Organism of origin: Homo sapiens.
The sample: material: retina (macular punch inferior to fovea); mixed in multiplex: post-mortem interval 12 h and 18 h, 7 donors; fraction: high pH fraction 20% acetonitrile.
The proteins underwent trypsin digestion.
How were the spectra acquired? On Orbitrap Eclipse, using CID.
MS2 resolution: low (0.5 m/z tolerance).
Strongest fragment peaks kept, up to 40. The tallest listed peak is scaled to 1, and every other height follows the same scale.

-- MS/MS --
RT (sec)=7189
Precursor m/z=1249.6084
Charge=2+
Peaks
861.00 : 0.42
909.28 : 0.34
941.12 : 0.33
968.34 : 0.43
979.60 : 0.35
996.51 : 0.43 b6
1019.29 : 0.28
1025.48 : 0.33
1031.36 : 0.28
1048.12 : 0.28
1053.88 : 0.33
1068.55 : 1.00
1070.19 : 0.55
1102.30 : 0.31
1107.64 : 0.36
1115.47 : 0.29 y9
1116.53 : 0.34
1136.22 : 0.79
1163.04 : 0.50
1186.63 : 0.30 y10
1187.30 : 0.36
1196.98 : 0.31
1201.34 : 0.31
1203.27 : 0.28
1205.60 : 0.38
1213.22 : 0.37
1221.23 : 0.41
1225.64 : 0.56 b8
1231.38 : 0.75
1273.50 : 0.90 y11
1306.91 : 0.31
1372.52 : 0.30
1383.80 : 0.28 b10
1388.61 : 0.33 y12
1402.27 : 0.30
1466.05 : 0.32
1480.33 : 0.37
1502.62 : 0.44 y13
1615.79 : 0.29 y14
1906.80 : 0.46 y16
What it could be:
- [+304.2071]-ASEYQLNDSAGYYLSDLER	90%
Molecular formula: C103[13C]7H165N25[15N]2O39
Precursor error: +3.6 ppm
Bond coverage: 7 of 18
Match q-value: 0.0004
From protein: Guanine nucleotide-binding protein G(t) subunit alpha-1 (GNAT1, P11488)
Protein's organism: Homo sapiens
Observed mass: 2497.202 Da
Residues the ladder does not order: A1-E3, Y4-Q5, G11-R19